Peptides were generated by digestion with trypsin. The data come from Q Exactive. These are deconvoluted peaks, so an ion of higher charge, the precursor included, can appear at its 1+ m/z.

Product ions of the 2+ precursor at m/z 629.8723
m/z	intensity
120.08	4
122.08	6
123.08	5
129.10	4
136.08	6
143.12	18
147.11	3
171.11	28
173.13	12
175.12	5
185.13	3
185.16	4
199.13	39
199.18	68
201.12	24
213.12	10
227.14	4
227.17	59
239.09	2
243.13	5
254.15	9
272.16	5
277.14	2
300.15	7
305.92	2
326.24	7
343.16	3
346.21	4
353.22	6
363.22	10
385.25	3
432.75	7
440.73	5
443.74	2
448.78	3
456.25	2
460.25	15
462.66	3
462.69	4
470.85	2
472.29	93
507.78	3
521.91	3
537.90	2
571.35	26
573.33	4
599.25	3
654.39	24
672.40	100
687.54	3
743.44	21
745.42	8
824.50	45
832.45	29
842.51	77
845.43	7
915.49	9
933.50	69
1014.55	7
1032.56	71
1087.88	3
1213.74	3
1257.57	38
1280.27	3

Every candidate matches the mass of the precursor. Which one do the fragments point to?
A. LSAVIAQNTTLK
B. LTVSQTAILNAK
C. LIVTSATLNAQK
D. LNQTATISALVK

LIVTSATLNAQK, candidate C. Ion matches (b and y): 4 for A, 2 for B, 10 for C and 2 for D.

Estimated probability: 99%
Peak annotations:
129.10 y1-H2O
147.11 y1
199.18 a2
227.17 b2
326.24 b3
346.21 y3
460.25 y4
507.78 y10-H2O²⁺
573.33 y5
745.42 y7
832.45 y8
915.49 y9-H2O
933.50 y9
1014.55 y10-H2O
1032.56 y10